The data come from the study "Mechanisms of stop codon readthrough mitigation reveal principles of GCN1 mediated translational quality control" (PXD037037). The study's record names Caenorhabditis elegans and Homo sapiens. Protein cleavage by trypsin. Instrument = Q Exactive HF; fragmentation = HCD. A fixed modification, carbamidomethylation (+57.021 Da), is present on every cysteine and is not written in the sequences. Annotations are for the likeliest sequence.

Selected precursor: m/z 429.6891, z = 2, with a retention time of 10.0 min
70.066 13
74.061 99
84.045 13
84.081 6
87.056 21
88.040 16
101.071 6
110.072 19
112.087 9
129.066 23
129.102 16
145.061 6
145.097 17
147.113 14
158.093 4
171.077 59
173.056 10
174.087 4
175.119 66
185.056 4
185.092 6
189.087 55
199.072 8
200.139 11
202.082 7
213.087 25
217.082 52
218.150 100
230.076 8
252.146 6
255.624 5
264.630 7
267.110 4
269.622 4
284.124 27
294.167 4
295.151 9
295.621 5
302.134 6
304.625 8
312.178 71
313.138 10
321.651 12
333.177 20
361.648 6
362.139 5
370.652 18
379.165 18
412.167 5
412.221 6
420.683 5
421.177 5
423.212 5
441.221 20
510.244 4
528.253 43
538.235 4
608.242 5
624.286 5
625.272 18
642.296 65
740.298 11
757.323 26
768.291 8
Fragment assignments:
- 175.119: y1+
- 312.178: y2+
- 441.221: y3+
- 528.253: y4+
- 264.630: y4++
- 642.296: y5+
- 321.651: y5++
- 757.323: y6+
- 379.165: y6++
- 217.082: b2+
- 158.093: y1-NH3+
- 294.167: y2-H2O+
- 295.151: y2-NH3+
- 423.212: y3-H2O+
- 510.244: y4-H2O+
- 255.624: y4-H2O++
- 624.286: y5-H2O+
- 625.272: y5-NH3+
- 313.138: y5-NH3++
- 740.298: y6-NH3+
- 370.652: y6-NH3++
- 199.072: b2-H2O+
- 74.061: a1+
- 189.087: a2+
- 420.683: precursor-H2O++
- 421.177: precursor-NH3++
- 174.087: internal NS-CO
- 202.082: internal NS
- 230.076: internal DN
- 267.110: internal EH
- 84.045: imm. E-H2O
- 87.056: imm. N
- 88.040: imm. D
- 110.072: imm. H
- 112.087: imm. R-NH3
Candidate peptides:
- TDNSEHR - firm
Intensity explained: 63%
Backbone bonds with an ion: 6 of 6
Species: Caenorhabditis elegans
Neutral mass: 857.364 Da
Peptide ends: one end was not made by the enzyme
Order taken from the database: none